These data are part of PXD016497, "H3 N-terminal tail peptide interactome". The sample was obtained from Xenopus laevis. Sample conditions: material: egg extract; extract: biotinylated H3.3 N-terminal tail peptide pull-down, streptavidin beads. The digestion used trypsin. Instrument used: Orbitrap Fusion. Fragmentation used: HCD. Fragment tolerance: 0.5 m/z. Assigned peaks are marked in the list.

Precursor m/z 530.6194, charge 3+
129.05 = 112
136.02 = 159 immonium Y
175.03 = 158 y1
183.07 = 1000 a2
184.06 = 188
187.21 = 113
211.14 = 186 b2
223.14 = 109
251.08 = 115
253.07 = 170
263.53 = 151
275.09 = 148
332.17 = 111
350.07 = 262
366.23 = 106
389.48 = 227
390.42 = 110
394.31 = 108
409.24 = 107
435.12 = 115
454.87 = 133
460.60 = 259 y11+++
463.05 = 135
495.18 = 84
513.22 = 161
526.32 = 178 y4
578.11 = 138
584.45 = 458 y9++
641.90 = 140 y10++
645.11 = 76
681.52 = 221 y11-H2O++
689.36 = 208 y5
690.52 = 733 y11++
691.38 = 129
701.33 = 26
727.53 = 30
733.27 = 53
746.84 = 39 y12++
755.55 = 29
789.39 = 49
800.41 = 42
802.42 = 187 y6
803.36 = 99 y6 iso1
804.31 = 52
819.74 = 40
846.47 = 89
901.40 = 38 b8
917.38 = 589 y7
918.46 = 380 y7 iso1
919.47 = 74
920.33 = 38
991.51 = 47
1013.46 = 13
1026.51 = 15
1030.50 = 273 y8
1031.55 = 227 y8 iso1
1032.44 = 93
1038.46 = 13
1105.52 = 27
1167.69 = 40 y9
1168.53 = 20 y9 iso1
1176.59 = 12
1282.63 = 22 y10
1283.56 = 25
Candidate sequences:
- PIPDHIDIYHLTR (confident, 99%)
Mods: none
Chemical formula: C73H112N20O20
Residues the ladder does not order: H10-T12